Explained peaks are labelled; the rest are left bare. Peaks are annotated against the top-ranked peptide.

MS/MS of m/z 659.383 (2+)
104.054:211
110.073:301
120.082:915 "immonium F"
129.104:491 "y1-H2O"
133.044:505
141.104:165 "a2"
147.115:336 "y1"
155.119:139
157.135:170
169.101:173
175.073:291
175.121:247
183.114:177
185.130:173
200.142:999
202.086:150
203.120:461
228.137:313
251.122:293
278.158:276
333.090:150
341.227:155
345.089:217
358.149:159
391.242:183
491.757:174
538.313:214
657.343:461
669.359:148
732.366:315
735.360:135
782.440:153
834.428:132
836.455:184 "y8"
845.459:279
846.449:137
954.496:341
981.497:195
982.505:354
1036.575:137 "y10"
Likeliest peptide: APLTVVADGLFSK [toss-up]

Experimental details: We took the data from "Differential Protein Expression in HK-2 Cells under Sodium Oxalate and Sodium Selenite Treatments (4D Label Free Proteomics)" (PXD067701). Biological source: Homo sapiens. Sample details: strain: HK-2; material: cells; treatment: sodium oxalate. Peptides were produced with trypsin as the protease. Mass spectrometer Q Exactive, fragmentation HCD.